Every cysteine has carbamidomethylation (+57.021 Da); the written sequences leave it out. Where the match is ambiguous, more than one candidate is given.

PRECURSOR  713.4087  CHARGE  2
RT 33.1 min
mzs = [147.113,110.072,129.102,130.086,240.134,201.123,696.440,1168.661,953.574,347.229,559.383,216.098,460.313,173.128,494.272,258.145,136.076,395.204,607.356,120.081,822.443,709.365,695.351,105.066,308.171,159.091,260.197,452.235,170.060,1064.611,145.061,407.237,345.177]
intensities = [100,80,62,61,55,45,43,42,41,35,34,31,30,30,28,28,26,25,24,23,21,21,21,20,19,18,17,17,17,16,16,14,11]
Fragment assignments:
147.113: y1
260.197: y2
347.229: y3
460.313: y4
559.383: y5
696.440: y6
953.574: y9
1168.661: y11
145.061: b2
258.145: b3
345.177: b4
129.102: y1-H2O
130.086: y1-NH3
1064.611: y10-NH3
240.134: b3-H2O
173.128: internal SI-CO
201.123: internal SI
216.098: internal SQ
308.171: internal GIH
395.204: internal SGIH
407.237: internal GIHV
110.072: immonium H
Proposed peptide: GSISQSGIHVLSIK - almost certain, 99%
Modified residues: none | Formula: C62H108N18O20 | Explained intensity: 78% | Bond coverage: 10 of 13 | Species: Equus caballus

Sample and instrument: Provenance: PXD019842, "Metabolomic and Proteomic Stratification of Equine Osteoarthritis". The sample was taken from Equus caballus. Sample conditions: material: synovial fluid; extract: native (no depletion). Proteins were cut into peptides with trypsin. Measured on Q Exactive.